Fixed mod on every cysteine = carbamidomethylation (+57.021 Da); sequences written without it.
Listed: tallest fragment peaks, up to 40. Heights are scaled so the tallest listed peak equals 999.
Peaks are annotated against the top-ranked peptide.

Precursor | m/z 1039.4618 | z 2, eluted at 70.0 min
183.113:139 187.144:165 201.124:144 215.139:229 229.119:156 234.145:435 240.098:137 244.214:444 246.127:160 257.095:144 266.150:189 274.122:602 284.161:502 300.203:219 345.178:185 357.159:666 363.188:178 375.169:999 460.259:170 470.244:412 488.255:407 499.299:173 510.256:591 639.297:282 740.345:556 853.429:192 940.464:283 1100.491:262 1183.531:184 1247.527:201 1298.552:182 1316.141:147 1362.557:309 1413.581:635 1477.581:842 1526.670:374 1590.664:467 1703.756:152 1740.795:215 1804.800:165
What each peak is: 234.15 y2, 363.19 y3, 510.26 y4, 639.30 y5, 740.35 y6, 853.43 y7, 940.46 y8, 1100.49 y9, 1247.53 y10, 1362.56 y11, 1477.58 y12, 1590.66 y13, 1703.76 y14, 1804.80 y15, 274.12 b2, 375.17 b3, 488.26 b4, 345.18 y3-H2O, 1183.53 y10-CH4SO, 1298.55 y11-CH4SO, 1413.58 y12-CH4SO, 1526.67 y13-CH4SO, 1740.80 y15-CH4SO, 357.16 b3-H2O, 470.24 b4-H2O, 246.13 a2, 460.26 a4, 183.11 int SL-H2O, 187.14 int TL-CO, 201.12 int SL, 215.14 int TL, 229.12 int ID
Candidate peptides:
#1 LCTLIDDM[Oxidation]CSLTEFESK (99%)
Mods: oxidation on M8
Elemental formula: C86H140N20O33S3
Explained intensity: 85%
Cleavages seen: 14 of 16
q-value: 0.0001
Organism: Entamoeba histolytica
Order taken from the database: L1-C2, S16-K17

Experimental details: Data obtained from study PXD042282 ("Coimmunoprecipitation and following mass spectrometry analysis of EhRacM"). The sample analysed here came from Entamoeba histolytica HM-1:IMSS. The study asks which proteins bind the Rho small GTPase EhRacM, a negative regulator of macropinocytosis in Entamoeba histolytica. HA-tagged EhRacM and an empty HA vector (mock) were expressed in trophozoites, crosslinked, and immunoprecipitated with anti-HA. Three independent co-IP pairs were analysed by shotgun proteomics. Sample details: strain: HM-1:IMSS; material: trophozoites; genotype: empty vector (pEhEx-HA mock); treatment: DSP crosslinking; medium: BIS medium; extract: anti-HA co-immunoprecipitation eluate. Protein cleavage by trypsin. What were the spectra measured on? Orbitrap Fusion Lumos.